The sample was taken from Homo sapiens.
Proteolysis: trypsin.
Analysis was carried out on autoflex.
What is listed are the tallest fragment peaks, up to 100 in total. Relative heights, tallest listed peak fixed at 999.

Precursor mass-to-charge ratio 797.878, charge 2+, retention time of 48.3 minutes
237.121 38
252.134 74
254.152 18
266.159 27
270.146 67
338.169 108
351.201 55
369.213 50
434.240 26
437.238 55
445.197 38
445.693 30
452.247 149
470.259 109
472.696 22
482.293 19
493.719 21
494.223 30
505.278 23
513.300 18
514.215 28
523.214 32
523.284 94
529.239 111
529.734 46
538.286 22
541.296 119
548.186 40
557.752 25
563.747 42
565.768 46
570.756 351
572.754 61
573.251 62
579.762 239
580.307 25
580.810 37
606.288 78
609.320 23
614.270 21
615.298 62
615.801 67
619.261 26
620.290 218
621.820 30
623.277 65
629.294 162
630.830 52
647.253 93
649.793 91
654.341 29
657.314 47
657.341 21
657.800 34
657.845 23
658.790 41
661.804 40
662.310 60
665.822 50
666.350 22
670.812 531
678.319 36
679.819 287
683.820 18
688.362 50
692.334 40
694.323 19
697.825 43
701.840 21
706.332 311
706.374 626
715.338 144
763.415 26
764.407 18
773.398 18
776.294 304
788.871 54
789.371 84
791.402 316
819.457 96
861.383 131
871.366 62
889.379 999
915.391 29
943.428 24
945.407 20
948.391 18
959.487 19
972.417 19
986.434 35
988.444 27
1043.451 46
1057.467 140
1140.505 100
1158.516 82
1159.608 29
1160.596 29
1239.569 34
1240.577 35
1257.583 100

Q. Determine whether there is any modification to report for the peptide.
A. Yes, it bears phosphorylation on S3.

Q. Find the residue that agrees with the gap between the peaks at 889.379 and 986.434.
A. The gap equals 97.055 and corresponds to proline (P), which has a residue mass of 97.053.

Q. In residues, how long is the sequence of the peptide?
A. 14 amino acid residues.

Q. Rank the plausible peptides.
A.
- HKS(ph)DVEIPATVTAF (prob. 99%)

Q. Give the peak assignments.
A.
* 237.121 = y2
* 338.169 = y3
* 437.238 = y4
* 538.286 = y5
* 609.320 = y6
* 706.374 = y7
* 819.457 = y8
* 266.159 = b2
* 548.186 = b4
* 647.253 = b5
* 776.294 = b6
* 889.379 = b7
* 445.197 = b7(2+)
* 986.434 = b8
* 493.719 = b8(2+)
* 1057.467 = b9
* 529.239 = b9(2+)
* 1158.516 = b10
* 579.762 = b10(2+)
* 1257.583 = b11
* 629.294 = b11(2+)
* 679.819 = b12(2+)
* 715.338 = b13(2+)
* 688.362 = y7-H2O
* 678.319 = b6-H3PO4
* 791.402 = b7-H3PO4
* 871.366 = b7-H2O
* 959.487 = b9-H3PO4
* 1140.505 = b10-H2O
* 570.756 = b10-H2O(2+)
* 1159.608 = b11-H3PO4
* 1239.569 = b11-H2O
* 580.307 = b11-H3PO4(2+)
* 620.290 = b11-H2O(2+)
* 630.830 = b12-H3PO4(2+)
* 670.812 = b12-H2O(2+)
* 666.350 = b13-H3PO4(2+)
* 706.332 = b13-H2O(2+)
* 619.261 = a5
* 861.383 = a7
* 788.871 = p-H2O(2+)
* 789.371 = p-NH3(2+)
* 252.134 = int. PAT-H2O
* 270.146 = int. PAT
* 369.213 = int. PATV
* 470.259 = int. PATVT
* 541.296 = int. PATVTA
* 1240.577 = b11-H2O isotope

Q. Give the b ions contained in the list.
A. b2, b4, b5, b6, b7, b8, b9, b10, b11, b12 and b13.

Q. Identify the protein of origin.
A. Gamma-adducin (ADD3, Q9UEY8), residues 400 to 413.